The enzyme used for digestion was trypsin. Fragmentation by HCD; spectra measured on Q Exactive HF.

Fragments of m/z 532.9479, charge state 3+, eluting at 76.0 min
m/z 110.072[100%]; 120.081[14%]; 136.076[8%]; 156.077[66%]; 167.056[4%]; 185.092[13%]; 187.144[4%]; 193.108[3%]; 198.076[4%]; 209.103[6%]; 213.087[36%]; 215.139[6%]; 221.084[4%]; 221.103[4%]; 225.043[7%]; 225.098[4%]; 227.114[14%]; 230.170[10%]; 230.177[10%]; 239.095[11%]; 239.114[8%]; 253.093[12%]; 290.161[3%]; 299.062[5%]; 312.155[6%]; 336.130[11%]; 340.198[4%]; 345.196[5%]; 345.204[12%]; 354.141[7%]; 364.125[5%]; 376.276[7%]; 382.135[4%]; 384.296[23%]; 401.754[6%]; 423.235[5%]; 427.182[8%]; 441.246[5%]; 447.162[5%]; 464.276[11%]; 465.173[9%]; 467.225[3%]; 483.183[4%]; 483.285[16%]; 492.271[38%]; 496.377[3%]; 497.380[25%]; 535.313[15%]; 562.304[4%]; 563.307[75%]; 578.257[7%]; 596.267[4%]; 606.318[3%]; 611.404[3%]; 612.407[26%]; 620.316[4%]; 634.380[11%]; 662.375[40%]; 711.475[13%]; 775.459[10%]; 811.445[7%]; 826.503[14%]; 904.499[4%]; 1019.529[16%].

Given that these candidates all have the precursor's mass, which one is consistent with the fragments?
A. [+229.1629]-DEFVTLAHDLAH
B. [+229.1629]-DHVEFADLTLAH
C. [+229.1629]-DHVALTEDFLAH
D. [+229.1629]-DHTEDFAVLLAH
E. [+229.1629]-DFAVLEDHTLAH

E
Matched fragment ions of the b and y series: 5 for A, 5 for B, 4 for C, 4 for D and 11 for E.

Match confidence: 99%
Explained peaks: 110.072 imm H, 120.081 imm F, 156.077 y1, 187.144 internal TL-CO, 209.103 y2-H2O, 215.139 internal TL, 221.103 internal HT-H2O, 225.098 internal DH-CO, 227.114 y2, 230.170 whole tag, 239.114 internal HT, 253.093 internal DH, 336.130 internal DHT-H2O, 340.198 y3, 345.196 b1, 354.141 internal DHT, 364.125 internal EDH-H2O, 382.135 internal EDH, 423.235 y4-H2O, 441.246 y4, 464.276 a2, 467.225 internal DHTL, 483.183 internal EDHT, 492.271 b2, 535.313 a3, 563.307 b3, 620.316 b9-H2O++, 634.380 a4, 662.375 b4, 775.459 b5, 904.499 b6, 1019.529 b7